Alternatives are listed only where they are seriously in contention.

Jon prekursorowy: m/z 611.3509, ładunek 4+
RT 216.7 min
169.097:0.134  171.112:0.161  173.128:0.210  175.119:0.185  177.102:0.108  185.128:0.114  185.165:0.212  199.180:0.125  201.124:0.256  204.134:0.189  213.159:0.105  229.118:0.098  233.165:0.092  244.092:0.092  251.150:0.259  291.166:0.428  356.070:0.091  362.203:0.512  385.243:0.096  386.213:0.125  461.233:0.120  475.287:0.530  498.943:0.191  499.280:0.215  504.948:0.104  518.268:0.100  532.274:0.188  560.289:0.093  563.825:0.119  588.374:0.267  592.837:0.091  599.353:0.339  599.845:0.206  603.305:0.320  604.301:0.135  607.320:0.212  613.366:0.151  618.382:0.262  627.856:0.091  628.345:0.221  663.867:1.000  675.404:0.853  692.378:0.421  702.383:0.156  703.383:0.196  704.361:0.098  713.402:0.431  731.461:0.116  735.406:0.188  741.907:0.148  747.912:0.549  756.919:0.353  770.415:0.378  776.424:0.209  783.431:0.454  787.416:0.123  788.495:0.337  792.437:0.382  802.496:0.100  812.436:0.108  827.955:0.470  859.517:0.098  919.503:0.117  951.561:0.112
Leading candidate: not identified

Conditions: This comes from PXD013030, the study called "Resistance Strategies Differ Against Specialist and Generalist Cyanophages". Sample conditions: organism: Synechococcus; treatment: cyanophage infection. For digestion, trypsin was used. Fragmentation was carried out by HCD, with Q Exactive as the instrument.